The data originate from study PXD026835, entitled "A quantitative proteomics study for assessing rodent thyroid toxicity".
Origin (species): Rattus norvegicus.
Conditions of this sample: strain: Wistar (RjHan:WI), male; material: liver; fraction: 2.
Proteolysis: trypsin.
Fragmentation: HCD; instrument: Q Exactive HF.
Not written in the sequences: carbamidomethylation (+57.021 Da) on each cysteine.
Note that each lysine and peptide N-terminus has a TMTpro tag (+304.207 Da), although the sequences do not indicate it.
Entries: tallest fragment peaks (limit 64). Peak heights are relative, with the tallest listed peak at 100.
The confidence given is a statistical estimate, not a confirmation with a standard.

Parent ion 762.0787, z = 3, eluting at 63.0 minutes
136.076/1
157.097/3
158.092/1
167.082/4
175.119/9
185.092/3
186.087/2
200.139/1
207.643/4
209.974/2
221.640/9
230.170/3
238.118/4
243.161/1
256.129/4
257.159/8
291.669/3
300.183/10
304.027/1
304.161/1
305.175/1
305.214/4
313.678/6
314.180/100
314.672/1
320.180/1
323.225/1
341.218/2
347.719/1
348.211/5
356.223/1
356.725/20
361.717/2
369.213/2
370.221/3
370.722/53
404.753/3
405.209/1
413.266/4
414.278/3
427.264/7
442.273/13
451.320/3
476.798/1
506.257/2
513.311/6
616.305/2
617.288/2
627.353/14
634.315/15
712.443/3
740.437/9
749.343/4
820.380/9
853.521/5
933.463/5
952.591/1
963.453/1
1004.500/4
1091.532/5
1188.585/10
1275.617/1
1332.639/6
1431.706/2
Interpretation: HANLLVGSPSALADQTTER
Conf.: 0.99
PTMs: only the fixed ones; Chemical formula: C91[13C]7H163N27[15N]2O33; Monoisotopic mass: 2283.2144 Da; Mass error: -0.0 ppm; Matched intensity: 81%; Measured neutral mass: 2283.214 Da; Residues whose order the peaks leave open: none
Annotation: 157.097 [internal VG] | 158.092 [y1-NH3] | 167.082 [internal SP-H2O] | 175.119 [y1] | 185.092 [internal SP] | 186.087 [internal AN] | 221.640 [b1++] | 238.118 [internal PSA-H2O] | 256.129 [internal PSA] | 257.159 [b2++] | 304.161 [y2] | 305.175 [b3-H2O++] | 305.214 [whole tag] | 314.180 [b3++] | 341.218 [internal NLL] | 361.717 [b4-H2O++] | 369.213 [internal PSAL] | 370.722 [b4++] | 405.209 [y3] | 414.278 [a1] | 427.264 [b5++] | 442.273 [b1] | 476.798 [b6++] | 506.257 [y4] | 513.311 [b2] | 616.305 [y5-H2O] | 617.288 [y5-NH3] | 627.353 [b3] | 634.315 [y5] | 712.443 [a4] | 740.437 [b4] | 749.343 [y6] | 820.380 [y7] | 853.521 [b5] | 933.463 [y8] | 952.591 [b6] | 1004.500 [y9] | 1091.532 [y10] | 1188.585 [y11] | 1275.617 [y12] | 1332.639 [y13] | 1431.706 [y14]